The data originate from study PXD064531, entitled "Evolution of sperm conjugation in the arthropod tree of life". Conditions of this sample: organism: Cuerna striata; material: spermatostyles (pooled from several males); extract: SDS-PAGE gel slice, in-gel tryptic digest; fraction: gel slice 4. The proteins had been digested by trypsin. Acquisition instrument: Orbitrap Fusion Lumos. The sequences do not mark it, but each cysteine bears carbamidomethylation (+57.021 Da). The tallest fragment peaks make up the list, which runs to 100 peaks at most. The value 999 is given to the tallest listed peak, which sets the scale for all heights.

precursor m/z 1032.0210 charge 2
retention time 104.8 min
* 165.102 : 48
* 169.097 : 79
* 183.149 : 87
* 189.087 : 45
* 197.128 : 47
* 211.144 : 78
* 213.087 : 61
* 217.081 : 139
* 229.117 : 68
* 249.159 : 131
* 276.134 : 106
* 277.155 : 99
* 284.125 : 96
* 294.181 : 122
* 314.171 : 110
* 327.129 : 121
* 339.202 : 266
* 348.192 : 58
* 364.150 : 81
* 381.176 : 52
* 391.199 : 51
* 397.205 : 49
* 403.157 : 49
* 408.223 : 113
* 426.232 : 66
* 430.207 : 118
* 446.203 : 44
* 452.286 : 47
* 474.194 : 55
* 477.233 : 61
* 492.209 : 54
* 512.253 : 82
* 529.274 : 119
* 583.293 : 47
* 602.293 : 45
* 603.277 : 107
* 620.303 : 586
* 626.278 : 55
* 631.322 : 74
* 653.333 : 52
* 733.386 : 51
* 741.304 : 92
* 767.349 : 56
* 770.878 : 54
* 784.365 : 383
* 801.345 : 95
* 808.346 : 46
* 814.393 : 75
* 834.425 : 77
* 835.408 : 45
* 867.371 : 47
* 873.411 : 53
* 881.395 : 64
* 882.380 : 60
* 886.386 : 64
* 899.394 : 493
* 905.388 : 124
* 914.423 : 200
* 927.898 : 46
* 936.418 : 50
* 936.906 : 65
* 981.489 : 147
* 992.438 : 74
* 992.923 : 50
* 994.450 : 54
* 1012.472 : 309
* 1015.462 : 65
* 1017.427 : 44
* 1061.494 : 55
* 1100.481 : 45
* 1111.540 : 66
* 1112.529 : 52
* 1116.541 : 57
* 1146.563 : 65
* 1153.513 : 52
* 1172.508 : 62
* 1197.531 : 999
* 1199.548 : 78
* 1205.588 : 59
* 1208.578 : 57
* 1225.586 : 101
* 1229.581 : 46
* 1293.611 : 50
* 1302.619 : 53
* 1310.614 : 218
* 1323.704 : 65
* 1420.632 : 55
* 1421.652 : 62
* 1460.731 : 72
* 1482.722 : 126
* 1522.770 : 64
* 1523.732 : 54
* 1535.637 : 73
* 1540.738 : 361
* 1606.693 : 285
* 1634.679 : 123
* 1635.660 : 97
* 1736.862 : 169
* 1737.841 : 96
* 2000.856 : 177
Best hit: IDVSPIQIPADINDDYFK
Confidence in the match: good
Mods: none; Molecular formula: C94H143N21O31; Explained intensity: 19%; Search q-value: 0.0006; From protein: 60S ribosomal protein L6 (g.17673, A0A1B6G4Q2); Position in protein: 185-202; Precursor neutral mass: 2062.027 Da; Order not shown by the fragments: I1-D2, V3-Q7, A10-D11, N13-Y16, F17-K18
Identified fragments: 229.12 (b2), 277.16 (y2-NH3), 294.18 (y2), 397.21 (b4-H2O), 801.35 (y6), 914.42 (y7), 1100.48 (y9), 1197.53 (y10), 1293.61 (y11-NH3), 1310.61 (y11), 1421.65 (y12-NH3)